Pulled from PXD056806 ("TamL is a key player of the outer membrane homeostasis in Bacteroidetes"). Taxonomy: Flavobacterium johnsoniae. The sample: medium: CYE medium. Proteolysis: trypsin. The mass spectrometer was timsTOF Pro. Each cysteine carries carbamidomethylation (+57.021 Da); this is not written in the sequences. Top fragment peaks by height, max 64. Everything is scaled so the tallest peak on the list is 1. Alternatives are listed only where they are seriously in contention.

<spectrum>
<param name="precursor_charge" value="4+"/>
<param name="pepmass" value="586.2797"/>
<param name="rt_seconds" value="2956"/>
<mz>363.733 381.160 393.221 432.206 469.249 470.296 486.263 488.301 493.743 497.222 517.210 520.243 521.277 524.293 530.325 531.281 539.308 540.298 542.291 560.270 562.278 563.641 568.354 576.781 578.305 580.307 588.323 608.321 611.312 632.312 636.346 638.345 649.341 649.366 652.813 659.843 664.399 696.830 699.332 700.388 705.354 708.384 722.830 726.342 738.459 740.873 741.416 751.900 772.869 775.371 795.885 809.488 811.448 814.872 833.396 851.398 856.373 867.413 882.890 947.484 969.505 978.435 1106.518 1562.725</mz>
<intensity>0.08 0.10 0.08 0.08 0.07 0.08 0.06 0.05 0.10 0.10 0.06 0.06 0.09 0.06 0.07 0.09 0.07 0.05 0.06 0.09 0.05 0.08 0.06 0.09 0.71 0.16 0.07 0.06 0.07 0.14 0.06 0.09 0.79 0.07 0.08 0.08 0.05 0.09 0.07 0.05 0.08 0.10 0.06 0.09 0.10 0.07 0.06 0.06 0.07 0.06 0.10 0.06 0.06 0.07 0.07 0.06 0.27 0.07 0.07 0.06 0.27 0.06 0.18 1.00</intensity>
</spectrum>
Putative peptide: KASAGYYDHLPTSGNMAGQAFR
Confidence: probable
Modified residues: none | Chemical formula: C102H152N30O32S | Monoisotopic mass: 2341.0910 Da | Backbone bonds with an ion: 10 of 21 | Source protein: Fumarate hydratase class I (SAMN05444388_10878, A0A1M5RAY2) | Neutral mass: 2341.090 Da
Assignments:
393.22  y3
497.22  b9^2
521.28  y4
560.27  b6-H2O
578.31  b6
632.31  y6-NH3
649.34  y6
652.81  b12^2
772.87  b15-H2O^2
856.37  b8
882.89  b17^2
1106.52  b10
1562.73  b15